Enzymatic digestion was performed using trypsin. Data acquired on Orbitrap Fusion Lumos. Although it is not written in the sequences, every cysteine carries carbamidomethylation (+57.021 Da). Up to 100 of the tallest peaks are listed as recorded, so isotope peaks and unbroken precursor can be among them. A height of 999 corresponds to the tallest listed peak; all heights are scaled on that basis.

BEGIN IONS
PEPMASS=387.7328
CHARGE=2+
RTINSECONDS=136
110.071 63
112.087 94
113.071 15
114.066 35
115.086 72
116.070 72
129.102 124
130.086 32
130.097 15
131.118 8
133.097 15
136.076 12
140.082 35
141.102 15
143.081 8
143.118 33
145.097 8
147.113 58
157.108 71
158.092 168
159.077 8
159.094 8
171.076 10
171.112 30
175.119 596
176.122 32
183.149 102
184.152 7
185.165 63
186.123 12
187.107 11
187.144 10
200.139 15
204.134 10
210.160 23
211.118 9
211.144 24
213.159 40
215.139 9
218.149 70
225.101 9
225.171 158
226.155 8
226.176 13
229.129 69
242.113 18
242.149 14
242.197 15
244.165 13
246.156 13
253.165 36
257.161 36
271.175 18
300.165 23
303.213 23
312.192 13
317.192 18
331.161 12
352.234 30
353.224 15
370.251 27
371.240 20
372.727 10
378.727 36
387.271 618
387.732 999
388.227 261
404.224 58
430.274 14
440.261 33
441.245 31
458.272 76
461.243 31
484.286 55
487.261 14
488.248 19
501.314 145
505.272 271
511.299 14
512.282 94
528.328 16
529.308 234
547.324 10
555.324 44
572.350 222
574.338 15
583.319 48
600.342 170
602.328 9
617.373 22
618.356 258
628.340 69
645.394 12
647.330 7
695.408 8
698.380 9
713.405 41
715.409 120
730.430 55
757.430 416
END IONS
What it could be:
  RITSAAR	near certain
Calculated monoisotopic mass: 773.4508 Da; Mass error: +0.3 ppm; Matched intensity: 56%; Cleavages seen: 6 of 6; Precursor neutral mass: 773.451 Da; Residues the ladder does not order: none
Annotated peaks: Imm-R-NH3 (112.087); int. AA-CO (115.086); int. AA (143.081); y1-H2O (157.108); y1-NH3 (158.092); int. SA (159.077); y1-NH3 13C (159.094); y1 (175.119); y1 13C (176.122); int. IT-CO (187.144); int. IT (215.139); y2-NH3 (229.129); a2 (242.197); y2 (246.156); b2-NH3 (253.165); y3-NH3 (300.165); y3 (317.192); int. TSAA (331.161); b3 (371.240); precursor-H2O++ (378.727); precursor++ (387.732); y4 (404.224); a4 (430.274); b4-H2O (440.261); b4-NH3 (441.245); b4 (458.272); y5-H2O (487.261); y5-NH3 (488.248); a5 (501.314); y5 (505.272); b5-H2O (511.299); b5-NH3 (512.282); b5 (529.308); a6 (572.350); b6-NH3 (583.319); b6 (600.342); y6 (618.356)